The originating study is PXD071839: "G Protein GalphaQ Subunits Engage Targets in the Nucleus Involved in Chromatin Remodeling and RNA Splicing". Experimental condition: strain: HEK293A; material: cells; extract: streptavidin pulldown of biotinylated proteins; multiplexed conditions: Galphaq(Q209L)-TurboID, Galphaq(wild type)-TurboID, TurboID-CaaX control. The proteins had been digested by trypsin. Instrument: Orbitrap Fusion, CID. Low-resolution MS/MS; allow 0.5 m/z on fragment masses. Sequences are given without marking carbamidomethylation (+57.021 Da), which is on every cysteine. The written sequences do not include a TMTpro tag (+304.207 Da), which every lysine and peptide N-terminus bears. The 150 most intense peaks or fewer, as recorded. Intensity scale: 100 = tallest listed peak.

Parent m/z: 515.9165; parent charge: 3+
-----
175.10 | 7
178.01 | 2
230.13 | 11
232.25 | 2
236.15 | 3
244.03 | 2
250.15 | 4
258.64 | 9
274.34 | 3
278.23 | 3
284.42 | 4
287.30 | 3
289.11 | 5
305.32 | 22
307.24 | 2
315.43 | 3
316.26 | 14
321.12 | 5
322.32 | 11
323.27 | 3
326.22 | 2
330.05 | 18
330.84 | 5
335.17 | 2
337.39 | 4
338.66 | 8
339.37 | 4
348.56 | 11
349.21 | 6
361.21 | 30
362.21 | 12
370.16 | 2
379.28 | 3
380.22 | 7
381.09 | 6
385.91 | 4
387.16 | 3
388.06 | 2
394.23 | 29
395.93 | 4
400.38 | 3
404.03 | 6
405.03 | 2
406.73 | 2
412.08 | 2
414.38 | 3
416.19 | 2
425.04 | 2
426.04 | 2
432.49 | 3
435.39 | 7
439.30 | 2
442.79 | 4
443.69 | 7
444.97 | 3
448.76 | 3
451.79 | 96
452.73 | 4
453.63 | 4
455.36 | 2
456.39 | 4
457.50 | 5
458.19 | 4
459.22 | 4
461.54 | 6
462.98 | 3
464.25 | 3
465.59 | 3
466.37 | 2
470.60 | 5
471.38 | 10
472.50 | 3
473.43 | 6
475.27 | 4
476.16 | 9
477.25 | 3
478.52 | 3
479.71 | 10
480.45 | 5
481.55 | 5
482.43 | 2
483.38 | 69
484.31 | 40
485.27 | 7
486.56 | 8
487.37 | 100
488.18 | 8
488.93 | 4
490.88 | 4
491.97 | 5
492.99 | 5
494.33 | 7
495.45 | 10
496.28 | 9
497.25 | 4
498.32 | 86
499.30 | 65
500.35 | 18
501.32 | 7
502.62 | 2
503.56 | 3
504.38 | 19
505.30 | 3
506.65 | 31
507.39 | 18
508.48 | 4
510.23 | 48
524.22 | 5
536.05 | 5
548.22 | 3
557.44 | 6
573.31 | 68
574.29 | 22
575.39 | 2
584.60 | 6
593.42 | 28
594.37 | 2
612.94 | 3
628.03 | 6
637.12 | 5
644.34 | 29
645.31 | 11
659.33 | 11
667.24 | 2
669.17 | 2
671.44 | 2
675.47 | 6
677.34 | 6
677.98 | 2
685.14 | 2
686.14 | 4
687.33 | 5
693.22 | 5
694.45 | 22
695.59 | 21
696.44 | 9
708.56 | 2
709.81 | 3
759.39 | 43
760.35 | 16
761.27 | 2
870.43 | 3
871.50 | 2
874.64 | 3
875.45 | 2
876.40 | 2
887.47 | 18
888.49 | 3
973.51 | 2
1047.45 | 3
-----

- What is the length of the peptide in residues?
  Number of residues: 11.

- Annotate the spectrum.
  175.10 y(1)
361.21 y(3)
394.23 b(4)²⁺
451.79 b(5)²⁺
471.38 a(2)
476.16 y(4)
477.25 y(4) M+1
487.37 b(6)²⁺
510.23 precursor-H2O³⁺
573.31 y(5)
574.29 y(5) M+1
593.42 b(8)²⁺
644.34 y(6)
645.31 y(6) M+1
659.33 b(3)
759.39 y(7)
760.35 y(7) M+1
887.47 y(8)
888.49 y(8) M+1
973.51 b(6)
1047.45 y(9)

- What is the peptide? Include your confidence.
  GHCQDAPDSVR - high, 99%